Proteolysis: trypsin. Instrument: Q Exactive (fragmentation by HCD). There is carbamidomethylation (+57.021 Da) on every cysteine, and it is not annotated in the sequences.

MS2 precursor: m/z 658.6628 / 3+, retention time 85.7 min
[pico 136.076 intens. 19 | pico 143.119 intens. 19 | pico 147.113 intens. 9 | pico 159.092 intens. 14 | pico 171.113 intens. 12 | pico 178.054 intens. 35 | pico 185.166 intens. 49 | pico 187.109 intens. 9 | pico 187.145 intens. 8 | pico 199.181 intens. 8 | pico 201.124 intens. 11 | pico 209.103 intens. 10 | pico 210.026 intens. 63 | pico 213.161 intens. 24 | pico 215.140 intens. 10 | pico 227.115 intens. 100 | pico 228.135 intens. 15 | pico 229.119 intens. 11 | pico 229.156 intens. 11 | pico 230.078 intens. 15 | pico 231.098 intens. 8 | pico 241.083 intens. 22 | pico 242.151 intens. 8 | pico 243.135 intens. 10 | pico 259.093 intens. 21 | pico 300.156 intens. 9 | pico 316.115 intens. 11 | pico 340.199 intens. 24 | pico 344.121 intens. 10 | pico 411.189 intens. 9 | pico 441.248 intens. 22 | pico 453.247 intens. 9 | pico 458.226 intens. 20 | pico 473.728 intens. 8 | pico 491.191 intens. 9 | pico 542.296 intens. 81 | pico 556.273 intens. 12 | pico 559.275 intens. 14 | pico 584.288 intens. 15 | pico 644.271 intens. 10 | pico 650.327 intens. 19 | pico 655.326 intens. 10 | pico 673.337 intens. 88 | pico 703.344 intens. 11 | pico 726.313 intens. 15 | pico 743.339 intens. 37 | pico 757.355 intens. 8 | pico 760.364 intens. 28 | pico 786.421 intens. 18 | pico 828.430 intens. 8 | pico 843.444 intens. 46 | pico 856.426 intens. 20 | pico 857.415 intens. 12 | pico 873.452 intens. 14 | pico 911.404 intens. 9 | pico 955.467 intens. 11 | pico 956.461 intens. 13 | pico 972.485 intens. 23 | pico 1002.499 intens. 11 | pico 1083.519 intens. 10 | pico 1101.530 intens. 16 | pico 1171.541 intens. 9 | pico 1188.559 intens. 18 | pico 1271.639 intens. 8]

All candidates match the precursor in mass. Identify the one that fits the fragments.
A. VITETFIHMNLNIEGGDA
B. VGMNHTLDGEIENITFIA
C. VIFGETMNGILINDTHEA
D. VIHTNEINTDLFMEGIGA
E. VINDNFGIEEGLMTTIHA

Select E (VINDNFGIEEGLMTTIHA).

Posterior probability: 99%
What each peak is: 227.115 y2, 673.337 y6, 542.296 y5, 185.166 a2, 843.444 y8, 743.339 b7-NH3, 760.364 b7, 213.161 b2, 340.199 y3, 972.485 y9, 441.248 y4, 241.083 internal EE-H2O, 259.093 internal EE, 856.426 b8-NH3, 143.119 internal GI-CO, 1188.559 b11, 786.421 y7, 1101.530 y10, 228.135 internal IN, 230.078 internal ND, 873.452 b8, 171.113 internal GI, 556.273 b5, 703.344 b6, 1002.499 b9, 316.115 internal EEG, 243.135 internal IE, 215.140 internal TI, 344.121 internal NDN, 209.103 y2-H2O, 1083.519 y10-H2O, 655.326 y6-H2O, 1171.541 b11-NH3, 300.156 internal GIE, 453.247 internal TTIH, 491.191 internal NDNF, 1271.639 y12, 187.145 internal TI-CO, 231.098 internal EE-CO